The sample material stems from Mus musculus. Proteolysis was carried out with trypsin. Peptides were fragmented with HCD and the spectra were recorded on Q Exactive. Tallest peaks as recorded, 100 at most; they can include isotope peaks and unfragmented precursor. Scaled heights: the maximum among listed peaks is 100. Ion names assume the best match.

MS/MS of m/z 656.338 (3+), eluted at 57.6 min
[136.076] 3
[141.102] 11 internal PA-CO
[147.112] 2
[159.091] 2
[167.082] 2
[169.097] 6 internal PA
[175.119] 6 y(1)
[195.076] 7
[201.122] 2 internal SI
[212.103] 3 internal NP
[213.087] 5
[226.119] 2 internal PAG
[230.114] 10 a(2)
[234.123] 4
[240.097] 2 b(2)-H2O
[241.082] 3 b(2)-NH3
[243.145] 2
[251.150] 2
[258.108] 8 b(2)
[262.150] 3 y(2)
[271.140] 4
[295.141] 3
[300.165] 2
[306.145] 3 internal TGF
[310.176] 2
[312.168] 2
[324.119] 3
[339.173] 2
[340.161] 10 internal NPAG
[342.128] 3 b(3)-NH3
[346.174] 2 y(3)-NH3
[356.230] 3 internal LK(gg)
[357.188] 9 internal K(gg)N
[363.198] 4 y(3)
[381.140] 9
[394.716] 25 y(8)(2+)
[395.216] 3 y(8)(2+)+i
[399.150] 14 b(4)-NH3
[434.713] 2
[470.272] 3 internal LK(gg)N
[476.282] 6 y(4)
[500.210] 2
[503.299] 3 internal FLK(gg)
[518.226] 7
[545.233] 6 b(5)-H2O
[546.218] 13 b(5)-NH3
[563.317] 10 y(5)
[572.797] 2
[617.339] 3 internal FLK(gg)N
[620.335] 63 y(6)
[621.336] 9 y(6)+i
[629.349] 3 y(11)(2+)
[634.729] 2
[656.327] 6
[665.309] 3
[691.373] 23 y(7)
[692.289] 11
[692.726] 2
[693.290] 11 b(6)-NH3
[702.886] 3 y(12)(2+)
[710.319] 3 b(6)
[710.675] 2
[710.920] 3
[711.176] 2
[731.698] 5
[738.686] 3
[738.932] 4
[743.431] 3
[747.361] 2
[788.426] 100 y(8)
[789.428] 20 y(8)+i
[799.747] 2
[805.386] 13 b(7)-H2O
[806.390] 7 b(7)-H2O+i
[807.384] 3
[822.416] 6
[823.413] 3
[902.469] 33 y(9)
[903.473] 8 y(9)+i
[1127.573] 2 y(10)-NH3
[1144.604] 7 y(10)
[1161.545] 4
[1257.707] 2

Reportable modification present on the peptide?
Yes - a diglycine remnant of ubiquitin on K8.

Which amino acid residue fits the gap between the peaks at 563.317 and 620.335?
The interval measures 57.018 and matches glycine (G), residue mass 57.021.

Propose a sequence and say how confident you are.
QETGFFLK(gg)NPAGSITSR
Confidence: 99%
Could also be: none found

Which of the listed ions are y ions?
y1, y2, y3, y4, y5, y6, y7, y8, y9, y10, y11 and y12.

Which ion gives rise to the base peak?
It is y(8) at m/z 788.426: the last 8 residues (PAGSITSR), charge 1+.

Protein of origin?
Antigen peptide transporter 1 (Tap1, P21958), residues 247 to 263.